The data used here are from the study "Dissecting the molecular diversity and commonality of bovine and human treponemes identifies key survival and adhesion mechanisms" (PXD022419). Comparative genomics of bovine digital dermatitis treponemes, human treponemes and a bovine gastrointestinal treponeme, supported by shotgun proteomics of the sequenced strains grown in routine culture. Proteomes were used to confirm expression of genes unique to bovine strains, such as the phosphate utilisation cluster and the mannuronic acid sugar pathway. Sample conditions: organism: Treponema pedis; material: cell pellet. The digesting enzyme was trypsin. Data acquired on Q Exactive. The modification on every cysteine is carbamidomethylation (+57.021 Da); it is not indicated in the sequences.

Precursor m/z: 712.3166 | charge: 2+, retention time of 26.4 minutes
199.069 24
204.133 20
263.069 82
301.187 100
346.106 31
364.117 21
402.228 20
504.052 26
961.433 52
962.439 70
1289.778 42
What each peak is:
204.133: y2
301.187: y3
402.228: y4
961.433: y9
263.069: b2
364.117: b3
199.069: b2-CH4SO
346.106: b3-H2O
Leading candidate: M[+15.9949]DTVCVANDTPGK 99%
Theoretical neutral mass: 1422.6119 Da
Error: +4.7 ppm
Backbone bonds with an ion: 6 of 12
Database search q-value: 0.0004
Measured neutral mass: 1422.619 Da
Residues whose order the peaks leave open: M1-D2, C5-D9, G12-K13